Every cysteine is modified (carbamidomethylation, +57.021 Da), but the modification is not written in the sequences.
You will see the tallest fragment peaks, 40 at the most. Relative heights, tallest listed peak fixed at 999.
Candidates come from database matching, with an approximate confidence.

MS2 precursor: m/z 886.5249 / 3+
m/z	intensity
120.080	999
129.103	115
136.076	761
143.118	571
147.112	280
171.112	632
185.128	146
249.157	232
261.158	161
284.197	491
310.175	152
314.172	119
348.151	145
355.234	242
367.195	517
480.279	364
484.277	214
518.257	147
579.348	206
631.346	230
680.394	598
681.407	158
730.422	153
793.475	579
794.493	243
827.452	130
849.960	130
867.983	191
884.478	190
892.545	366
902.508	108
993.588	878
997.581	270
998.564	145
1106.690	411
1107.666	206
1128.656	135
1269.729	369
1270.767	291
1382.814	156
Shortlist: {"AVIAEFVATLLFLYITVLTVIGYK": "confident"}
Calculated monoisotopic mass: 2656.5495 Da
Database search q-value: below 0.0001
Neutral mass: 2656.553 Da
Annotated peaks: immonium F = 120.080, y1-H2O = 129.103, immonium Y = 136.076, a2 = 143.118, y1 = 147.112, b2 = 171.112, int(IA) = 185.128, int(LF) = 261.158, b3 = 284.197, y2 = 310.175, int(IAE) = 314.172, int(AEF) = 348.151, b4 = 355.234, y3 = 367.195, y4 = 480.279, b5 = 484.277, y5 = 579.348, b6 = 631.346, y6 = 680.394, b7 = 730.422, y7 = 793.475, b9-H2O = 884.478, y8 = 892.545, b9 = 902.508, y9 = 993.588, b10-H2O = 997.581, y10 = 1106.690, b11 = 1128.656, y11 = 1269.729, y12 = 1382.814

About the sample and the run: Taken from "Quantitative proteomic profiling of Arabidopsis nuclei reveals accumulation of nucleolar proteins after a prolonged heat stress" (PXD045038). Organism(s): Arabidopsis thaliana. Sample conditions: strain: Col-0; material: seedling nuclei; time: 15-day-old seedlings; medium: MS medium with 1% sucrose; extract: nuclear protein extract. Cleavage enzyme: trypsin. Tandem mass spectra were obtained on Q Exactive Plus.